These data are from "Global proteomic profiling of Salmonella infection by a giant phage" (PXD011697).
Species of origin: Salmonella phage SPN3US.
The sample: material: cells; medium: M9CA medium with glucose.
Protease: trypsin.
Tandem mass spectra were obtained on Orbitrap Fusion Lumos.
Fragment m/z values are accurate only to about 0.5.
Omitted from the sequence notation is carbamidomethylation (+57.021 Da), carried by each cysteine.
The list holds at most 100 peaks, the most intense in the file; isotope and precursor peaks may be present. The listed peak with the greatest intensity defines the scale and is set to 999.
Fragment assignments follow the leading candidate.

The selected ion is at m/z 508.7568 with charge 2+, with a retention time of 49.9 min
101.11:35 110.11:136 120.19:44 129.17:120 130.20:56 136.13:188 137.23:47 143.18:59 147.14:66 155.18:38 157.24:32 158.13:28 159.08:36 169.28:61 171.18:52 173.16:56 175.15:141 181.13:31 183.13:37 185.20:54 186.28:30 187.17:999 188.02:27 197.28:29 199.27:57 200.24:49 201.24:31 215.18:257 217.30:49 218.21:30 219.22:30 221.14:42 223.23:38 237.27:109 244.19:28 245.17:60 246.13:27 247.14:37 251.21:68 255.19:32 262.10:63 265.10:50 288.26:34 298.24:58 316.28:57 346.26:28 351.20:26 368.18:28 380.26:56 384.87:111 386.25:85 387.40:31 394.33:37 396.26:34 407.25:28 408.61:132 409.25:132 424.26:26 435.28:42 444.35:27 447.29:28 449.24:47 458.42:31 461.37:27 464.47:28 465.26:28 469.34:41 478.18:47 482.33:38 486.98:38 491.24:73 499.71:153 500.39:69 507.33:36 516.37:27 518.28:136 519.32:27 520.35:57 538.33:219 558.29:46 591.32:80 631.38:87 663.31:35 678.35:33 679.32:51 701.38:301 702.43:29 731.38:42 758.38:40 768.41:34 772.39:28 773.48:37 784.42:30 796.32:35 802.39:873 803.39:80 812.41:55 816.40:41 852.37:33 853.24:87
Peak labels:
| m/z | ion |
|---|---|
| 120.19 | F immonium |
| 136.13 | Y immonium |
| 175.15 | y1+ |
| 187.17 | a2+ |
| 215.18 | b2+ |
| 244.19 | y2-H2O+ |
| 245.17 | y2-NH3+ |
| 262.10 | y2+ |
| 288.26 | a3+ |
| 298.24 | b3-H2O+ |
| 316.28 | b3+ |
| 409.25 | y3+ |
| 461.37 | b4-H2O+ |
| 499.71 | parent-H2O++ |
| 538.33 | y4+ |
| 701.38 | y5+ |
| 702.43 | y5+ iso1 |
| 784.42 | y6-H2O+ |
| 802.39 | y6+ |
| 803.39 | y6+ iso1 |
First choice: TLTYEFSR (confidence 0.99)
Formula: C46H69N11O15; Calculated monoisotopic mass: 1015.4975 Da; Bond coverage: 6 of 7; Measured neutral mass: 1015.499 Da; Residues whose order the peaks leave open: T1-L2